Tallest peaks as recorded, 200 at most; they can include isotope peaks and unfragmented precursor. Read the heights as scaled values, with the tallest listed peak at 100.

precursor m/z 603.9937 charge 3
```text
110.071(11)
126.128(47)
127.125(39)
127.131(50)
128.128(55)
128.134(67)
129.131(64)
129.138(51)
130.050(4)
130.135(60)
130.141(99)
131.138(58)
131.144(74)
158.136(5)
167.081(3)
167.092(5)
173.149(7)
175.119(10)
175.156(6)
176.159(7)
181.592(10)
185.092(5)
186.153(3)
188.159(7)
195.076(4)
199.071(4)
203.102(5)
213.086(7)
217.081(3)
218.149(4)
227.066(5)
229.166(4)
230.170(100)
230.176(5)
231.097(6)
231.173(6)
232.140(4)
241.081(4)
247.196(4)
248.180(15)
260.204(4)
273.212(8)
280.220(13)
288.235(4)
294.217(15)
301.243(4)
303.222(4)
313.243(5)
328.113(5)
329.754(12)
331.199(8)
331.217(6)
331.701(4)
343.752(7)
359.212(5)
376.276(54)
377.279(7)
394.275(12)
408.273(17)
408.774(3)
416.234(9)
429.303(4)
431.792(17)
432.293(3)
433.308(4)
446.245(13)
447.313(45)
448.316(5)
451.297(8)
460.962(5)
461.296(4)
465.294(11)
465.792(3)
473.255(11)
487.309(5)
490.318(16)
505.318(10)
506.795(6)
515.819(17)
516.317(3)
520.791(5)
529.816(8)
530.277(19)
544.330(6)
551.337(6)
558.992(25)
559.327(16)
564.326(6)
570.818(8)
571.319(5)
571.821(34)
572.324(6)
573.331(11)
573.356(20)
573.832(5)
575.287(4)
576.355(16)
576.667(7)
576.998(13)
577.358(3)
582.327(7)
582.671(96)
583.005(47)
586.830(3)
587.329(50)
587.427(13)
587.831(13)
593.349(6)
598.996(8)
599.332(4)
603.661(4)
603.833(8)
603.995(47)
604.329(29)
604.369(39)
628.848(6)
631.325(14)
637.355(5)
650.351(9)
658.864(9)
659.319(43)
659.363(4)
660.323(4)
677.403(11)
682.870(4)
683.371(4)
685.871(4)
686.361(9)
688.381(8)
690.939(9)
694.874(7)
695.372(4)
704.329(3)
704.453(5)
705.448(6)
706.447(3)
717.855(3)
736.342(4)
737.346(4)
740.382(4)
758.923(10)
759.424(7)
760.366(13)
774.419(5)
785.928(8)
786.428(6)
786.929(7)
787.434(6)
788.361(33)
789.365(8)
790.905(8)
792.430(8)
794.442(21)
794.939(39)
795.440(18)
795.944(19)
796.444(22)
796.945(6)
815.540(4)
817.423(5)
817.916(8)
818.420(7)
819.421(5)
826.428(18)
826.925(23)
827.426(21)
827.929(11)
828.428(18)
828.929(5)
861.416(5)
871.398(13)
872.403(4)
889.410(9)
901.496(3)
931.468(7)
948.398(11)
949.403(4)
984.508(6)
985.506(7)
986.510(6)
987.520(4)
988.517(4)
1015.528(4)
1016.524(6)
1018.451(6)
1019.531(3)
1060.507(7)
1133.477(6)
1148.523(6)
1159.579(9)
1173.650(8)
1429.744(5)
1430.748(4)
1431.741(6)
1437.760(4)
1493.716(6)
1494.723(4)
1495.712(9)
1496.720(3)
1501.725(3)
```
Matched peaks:
m/z 376.276: y1 +K[TMT6plex]
m/z 505.318: y2 +E
m/z 431.792: y3 2+ +K[TMT6plex]
m/z 682.870: y7 2+
m/z 740.382: y8 2+ +D
m/z 331.217: b1 +[TMT6plex]-T
m/z 446.245: b2 +D
m/z 575.287: b3 +E
m/z 704.329: b4 +E
m/z 948.398: b6 +ED
m/z 717.855: b8 2+ +K[TMT6plex]E
m/z 487.309: y2-H2O
m/z 303.222: a1
m/z 603.995: prec 3+
m/z 230.170: cleaved tag
m/z 126.128: tag reporter
m/z 127.125: tag reporter
m/z 127.131: tag reporter
m/z 128.128: tag reporter
m/z 128.134: tag reporter
m/z 129.131: tag reporter
m/z 129.138: tag reporter
m/z 130.135: tag reporter
m/z 130.141: tag reporter
m/z 131.138: tag reporter
m/z 131.144: tag reporter
m/z 231.173: cleaved tag iso1
m/z 377.279: y1 iso1
m/z 432.293: y3 2+ iso1
m/z 604.329: prec 3+ iso1
m/z 683.371: y7 2+ iso1
m/z 949.403: b6 iso1
Putative peptide: [TMT6plex]-TDEEEDK[TMT6plex]EK[TMT6plex]
Conf.: strong
Elemental formula: C68[13C]12H131N14[15N]3O29; Calculated monoisotopic mass: 1808.9612 Da; Intensity explained: 38%; Backbone bonds with an ion: 7 of 8; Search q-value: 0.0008; Order not shown by the fragments: E5-D6

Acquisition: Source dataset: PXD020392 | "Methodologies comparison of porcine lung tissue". Source species: Sus scrofa domesticus. The sample: material: lung tissue; tmt mix: control and hydrogen sulfide inhalation lung samples; fraction: fraction 4. Digest: trypsin. MS instrument: Orbitrap Fusion Lumos | fragmentation: HCD.